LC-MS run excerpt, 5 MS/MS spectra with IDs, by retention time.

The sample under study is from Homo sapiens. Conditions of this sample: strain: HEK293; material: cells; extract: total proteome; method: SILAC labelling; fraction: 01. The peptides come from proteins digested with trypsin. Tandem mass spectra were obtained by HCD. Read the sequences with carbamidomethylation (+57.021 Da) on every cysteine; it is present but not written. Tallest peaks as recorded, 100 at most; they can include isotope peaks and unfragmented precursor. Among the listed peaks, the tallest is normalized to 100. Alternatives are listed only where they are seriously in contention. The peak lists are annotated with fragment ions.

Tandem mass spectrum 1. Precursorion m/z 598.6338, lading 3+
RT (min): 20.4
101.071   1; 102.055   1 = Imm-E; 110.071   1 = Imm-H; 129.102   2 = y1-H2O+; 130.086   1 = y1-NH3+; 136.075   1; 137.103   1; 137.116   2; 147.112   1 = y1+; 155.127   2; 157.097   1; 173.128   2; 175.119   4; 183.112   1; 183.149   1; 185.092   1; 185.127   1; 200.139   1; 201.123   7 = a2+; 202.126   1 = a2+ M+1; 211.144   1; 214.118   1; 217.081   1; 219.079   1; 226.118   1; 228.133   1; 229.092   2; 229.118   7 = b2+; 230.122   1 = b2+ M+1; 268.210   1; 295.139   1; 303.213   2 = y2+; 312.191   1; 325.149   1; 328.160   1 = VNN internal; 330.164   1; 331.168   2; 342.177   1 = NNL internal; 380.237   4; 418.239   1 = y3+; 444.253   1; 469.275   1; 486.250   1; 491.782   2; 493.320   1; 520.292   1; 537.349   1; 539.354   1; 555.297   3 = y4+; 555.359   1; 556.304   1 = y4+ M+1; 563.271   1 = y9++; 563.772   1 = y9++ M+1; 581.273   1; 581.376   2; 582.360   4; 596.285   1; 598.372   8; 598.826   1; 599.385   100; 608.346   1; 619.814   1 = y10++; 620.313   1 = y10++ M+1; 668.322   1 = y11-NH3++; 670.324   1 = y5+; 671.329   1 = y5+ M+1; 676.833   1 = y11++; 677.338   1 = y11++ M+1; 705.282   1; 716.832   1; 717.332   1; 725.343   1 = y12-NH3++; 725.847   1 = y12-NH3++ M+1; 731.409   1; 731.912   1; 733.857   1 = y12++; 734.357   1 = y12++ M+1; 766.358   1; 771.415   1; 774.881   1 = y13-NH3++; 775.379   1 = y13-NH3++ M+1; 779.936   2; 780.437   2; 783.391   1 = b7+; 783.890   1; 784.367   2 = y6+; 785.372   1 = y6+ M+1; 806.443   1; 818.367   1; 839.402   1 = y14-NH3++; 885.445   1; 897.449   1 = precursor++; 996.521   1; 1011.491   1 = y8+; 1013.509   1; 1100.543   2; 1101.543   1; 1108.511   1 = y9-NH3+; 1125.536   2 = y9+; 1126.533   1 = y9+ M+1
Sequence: VEVNNLNNLNN[+0.9840]HDRK (fairly high, 95%)
Modifications: deamidation on N11 | Monoisotopic mass: 1792.8816 Da | Precursor error: -1.1 ppm

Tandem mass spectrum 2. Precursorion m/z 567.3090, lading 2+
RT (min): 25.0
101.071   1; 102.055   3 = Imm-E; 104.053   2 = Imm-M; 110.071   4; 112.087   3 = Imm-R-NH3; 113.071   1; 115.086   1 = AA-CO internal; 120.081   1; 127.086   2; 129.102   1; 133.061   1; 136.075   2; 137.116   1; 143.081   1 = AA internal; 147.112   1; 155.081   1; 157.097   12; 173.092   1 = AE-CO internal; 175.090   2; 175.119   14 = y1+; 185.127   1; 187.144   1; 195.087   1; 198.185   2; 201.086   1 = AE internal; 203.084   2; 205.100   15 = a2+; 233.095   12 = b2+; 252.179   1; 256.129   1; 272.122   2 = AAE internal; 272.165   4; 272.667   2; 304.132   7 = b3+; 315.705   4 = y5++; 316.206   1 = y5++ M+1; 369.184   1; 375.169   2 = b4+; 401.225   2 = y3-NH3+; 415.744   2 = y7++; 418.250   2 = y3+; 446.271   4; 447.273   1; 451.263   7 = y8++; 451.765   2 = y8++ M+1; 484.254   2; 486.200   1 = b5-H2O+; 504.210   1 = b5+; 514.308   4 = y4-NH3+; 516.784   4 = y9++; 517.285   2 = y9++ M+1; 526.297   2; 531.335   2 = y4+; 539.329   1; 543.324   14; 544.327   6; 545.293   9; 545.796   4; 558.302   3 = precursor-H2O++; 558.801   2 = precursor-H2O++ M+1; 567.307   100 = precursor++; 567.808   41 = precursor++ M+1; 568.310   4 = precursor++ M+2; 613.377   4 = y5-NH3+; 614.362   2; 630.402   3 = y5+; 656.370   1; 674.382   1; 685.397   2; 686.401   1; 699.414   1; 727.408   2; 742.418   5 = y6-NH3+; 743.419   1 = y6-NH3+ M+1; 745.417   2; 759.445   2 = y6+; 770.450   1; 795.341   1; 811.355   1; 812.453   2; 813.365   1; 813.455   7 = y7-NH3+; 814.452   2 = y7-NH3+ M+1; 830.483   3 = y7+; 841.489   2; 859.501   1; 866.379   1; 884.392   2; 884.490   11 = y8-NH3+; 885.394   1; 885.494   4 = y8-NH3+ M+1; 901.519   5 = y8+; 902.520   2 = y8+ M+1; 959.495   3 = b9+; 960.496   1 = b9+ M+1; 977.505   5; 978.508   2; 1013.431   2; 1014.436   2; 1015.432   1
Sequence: TMAAEVLSRR (high, 99%)
Modifications: none | Monoisotopic mass: 1132.6023 Da | Precursor error: +1.0 ppm
Another precursor seems to contribute: AMIGHTDSAEAAPGTIR, 3+, precursor 566.61. Ions: 203.084 = b2+, 446.271 = y4+, 543.324 = y5+, 614.362 = y6+, 685.397 = y7+, 884.392 = b9+, 1013.431 = b10+

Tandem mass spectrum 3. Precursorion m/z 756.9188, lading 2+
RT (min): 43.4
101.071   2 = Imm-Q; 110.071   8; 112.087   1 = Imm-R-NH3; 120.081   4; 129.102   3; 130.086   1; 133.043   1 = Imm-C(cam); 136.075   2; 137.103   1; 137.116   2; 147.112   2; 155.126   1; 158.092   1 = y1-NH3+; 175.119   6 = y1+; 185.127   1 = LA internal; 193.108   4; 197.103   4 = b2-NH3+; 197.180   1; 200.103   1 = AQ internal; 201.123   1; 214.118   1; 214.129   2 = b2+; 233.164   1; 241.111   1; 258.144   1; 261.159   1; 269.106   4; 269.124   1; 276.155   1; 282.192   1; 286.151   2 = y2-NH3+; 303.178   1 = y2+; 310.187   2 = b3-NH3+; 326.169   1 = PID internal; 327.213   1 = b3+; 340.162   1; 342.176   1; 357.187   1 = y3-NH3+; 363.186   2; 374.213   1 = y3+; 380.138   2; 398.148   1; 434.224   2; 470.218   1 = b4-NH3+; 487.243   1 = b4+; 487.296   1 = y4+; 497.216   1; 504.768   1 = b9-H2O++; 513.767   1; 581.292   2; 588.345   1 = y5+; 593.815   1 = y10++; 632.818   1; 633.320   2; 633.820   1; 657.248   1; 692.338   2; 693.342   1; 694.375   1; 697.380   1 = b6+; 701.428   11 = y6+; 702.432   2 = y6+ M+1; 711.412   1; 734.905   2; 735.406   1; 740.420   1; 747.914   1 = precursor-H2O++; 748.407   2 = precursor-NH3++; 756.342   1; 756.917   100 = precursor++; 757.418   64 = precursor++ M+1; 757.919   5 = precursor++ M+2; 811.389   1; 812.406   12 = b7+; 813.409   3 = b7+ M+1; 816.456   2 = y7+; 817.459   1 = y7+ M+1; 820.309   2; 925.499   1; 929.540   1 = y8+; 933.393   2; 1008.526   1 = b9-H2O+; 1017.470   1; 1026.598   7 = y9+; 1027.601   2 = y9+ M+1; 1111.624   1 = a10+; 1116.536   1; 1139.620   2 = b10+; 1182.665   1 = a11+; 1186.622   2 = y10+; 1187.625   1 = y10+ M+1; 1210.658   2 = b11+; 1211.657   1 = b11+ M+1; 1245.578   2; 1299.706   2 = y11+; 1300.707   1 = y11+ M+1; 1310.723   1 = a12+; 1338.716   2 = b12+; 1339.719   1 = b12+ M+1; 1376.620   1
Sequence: GRICPIDITLAQR (high, 99%)
Modifications: only the fixed ones | Monoisotopic mass: 1511.8242 Da | Precursor error: -0.8 ppm

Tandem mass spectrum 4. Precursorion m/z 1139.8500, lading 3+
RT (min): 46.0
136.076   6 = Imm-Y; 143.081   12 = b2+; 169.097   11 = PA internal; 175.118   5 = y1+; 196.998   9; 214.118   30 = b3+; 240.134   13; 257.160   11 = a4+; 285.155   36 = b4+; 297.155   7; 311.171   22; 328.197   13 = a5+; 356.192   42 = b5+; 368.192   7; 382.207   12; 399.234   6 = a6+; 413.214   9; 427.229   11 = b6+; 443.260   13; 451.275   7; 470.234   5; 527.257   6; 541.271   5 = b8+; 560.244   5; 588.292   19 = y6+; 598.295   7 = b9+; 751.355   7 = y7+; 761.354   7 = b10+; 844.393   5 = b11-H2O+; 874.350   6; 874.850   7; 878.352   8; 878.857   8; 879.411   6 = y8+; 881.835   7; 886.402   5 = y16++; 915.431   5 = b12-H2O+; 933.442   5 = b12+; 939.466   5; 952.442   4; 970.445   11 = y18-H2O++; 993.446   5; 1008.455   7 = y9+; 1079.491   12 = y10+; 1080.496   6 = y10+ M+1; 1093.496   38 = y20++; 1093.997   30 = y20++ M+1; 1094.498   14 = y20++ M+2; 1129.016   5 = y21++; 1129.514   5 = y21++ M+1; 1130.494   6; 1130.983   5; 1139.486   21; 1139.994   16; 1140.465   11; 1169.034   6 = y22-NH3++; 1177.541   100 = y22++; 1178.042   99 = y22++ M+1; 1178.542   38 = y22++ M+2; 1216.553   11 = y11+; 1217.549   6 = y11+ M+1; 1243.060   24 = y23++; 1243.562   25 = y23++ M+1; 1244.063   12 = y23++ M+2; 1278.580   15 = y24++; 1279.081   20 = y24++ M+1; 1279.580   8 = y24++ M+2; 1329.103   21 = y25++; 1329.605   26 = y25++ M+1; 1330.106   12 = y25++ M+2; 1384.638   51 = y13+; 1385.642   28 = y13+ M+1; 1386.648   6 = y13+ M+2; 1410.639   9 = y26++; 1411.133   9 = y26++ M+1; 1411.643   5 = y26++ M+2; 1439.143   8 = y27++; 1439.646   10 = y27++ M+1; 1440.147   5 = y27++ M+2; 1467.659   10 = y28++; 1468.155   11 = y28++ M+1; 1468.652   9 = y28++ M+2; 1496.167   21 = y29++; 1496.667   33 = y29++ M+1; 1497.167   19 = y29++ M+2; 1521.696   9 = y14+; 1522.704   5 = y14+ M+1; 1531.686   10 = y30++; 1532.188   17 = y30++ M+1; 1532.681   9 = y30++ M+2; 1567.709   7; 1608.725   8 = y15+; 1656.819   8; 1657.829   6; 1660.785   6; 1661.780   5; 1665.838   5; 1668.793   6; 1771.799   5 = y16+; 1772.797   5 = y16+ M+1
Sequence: AAAAAAGGGYTAMPAPMSVYSHPAHAEQYPGGMAR (high, 99%)
Modifications: none | Monoisotopic mass: 3416.5489 Da | Precursor error: -6.1 ppm

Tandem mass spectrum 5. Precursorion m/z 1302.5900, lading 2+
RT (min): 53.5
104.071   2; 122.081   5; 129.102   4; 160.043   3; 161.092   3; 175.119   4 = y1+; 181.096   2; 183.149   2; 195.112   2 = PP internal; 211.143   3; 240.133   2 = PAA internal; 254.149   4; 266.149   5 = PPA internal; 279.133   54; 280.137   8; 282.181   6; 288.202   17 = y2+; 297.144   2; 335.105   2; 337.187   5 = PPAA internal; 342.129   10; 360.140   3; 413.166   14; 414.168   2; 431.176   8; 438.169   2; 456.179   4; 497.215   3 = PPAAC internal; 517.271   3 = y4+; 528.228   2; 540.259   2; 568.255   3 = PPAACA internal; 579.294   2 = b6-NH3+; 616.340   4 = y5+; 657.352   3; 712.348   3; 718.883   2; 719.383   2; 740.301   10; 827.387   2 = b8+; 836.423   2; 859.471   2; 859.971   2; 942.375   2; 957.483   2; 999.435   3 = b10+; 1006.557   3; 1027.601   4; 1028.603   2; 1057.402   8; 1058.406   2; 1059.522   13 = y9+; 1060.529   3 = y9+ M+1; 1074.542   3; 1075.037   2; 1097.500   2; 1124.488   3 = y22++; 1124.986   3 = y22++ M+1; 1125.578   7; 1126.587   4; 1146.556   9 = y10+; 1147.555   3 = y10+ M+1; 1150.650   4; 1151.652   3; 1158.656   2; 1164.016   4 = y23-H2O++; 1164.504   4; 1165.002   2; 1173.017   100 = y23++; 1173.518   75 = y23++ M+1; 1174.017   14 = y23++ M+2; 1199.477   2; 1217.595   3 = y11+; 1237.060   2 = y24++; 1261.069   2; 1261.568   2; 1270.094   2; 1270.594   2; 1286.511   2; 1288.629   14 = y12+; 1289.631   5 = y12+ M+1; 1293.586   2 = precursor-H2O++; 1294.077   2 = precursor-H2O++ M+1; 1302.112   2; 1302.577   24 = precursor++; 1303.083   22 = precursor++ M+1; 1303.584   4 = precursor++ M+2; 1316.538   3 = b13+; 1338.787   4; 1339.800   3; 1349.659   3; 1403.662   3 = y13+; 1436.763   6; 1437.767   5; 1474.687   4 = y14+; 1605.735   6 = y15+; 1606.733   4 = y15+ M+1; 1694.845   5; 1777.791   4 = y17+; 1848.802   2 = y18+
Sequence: MKPPAACAGDMADAASPCSVVNDLR (high, 99%)
Modifications: only the fixed ones | Monoisotopic mass: 2603.1600 Da | Precursor error: +2.1 ppm